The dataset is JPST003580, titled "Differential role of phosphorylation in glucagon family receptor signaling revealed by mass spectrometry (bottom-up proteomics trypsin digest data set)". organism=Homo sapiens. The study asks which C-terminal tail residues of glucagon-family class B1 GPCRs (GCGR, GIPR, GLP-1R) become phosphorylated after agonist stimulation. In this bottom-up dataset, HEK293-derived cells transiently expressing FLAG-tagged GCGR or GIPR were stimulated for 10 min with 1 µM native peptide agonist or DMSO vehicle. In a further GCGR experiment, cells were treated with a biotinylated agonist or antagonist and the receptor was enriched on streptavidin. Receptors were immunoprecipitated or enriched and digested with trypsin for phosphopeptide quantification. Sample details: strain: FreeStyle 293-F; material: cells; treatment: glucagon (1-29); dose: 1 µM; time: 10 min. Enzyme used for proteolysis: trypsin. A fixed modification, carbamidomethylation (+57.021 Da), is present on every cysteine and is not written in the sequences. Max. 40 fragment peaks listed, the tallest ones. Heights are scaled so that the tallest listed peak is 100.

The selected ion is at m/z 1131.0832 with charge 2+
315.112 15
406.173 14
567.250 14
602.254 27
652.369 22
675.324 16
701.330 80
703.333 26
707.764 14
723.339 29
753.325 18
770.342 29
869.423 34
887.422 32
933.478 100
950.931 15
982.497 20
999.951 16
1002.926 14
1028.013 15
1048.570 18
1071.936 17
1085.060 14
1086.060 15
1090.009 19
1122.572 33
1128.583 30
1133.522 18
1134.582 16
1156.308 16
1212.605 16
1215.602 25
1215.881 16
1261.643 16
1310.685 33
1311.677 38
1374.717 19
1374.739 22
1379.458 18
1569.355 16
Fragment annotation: 723.339 y6, 933.478 y8, 1261.643 y11, 1374.739 y12, 602.254 b6, 701.330 b7, 887.422 b9, 1128.583 b11, 1215.602 b12, 770.342 b8-H2O, 869.423 b9-H2O, 982.497 b10-H2O, 1310.685 b13-H2O, 1311.677 b13-NH3, 1122.572 parent-NH3 2+
Rank 1: GCLAEAVSVIQSIPIFNETGR
Probability correct: 0.90
Precursor mass error: -0.1 ppm
Explained intensity: 57%
Bonds covered: 8 of 20
Protein match: Very-long-chain (3R)-3-hydroxyacyl-CoA dehydratase 3 (HACD3, Q9P035)
Position in protein: 289-309
Organism: Homo sapiens
Peptide ends: one end was not made by the enzyme